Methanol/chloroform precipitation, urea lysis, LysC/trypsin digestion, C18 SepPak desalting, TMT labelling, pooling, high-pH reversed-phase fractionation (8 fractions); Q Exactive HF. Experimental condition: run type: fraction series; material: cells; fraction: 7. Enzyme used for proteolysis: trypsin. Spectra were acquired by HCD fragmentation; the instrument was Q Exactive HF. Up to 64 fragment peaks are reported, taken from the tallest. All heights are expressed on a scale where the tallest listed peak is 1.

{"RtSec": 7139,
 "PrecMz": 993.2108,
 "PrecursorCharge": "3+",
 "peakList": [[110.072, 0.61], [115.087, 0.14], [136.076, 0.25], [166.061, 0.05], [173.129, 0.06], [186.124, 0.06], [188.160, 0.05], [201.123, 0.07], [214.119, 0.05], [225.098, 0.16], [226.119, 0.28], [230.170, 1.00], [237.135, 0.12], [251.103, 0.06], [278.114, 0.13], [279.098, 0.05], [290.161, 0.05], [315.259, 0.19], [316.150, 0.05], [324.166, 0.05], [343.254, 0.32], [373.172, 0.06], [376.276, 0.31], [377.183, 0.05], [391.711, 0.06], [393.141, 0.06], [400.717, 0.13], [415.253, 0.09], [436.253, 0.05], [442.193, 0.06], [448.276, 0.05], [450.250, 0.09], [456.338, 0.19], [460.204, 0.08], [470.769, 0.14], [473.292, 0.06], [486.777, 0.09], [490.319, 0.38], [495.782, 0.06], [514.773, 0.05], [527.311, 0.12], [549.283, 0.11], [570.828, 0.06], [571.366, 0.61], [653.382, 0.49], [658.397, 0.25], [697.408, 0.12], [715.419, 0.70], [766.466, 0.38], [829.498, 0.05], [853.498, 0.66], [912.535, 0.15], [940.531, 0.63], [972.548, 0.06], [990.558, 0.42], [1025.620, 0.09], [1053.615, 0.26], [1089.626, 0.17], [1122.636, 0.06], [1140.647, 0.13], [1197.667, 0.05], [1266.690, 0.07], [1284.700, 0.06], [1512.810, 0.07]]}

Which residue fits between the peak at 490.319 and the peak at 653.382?
The residue matching the gap of 163.063 is tyrosine (Y), residue mass 163.063.

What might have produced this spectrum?
  [TMT6plex]-IIDSGPQLSGSLDYNVVHSLYNK[TMT6plex] [very high]

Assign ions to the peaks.
ion	m/z
H immonium	110.072
Y immonium	136.076
internal-LS-CO	173.129
internal-NV-CO	186.124
internal-LS	201.123
internal-NV	214.119
internal-HS	225.098
internal-PQ	226.119
whole tag	230.170
internal-VH	237.135
internal-DY-CO	251.103
internal-YN	278.114
internal-DY	279.098
a1	315.259
internal-IDS	316.150
internal-VHS	324.166
b1	343.254
internal-IDSG	373.172
y1	376.276
internal-YNV	377.183
internal-DYN	393.141
b2	456.338
y2-NH3	473.292
y6-H2O^2+	486.777
y2	490.319
y6^2+	495.782
b3	571.366
y3	653.382
b4	658.397
b5-H2O	697.408
b5	715.419
y4	766.466
y5	853.498
a7	912.535
b7	940.531
y6-H2O	972.548
y6	990.558
a8	1025.620
b8	1053.615
y7	1089.626
b9-H2O	1122.636
b9	1140.647
b10	1197.667
b11-H2O	1266.690
b11	1284.700
b13	1512.810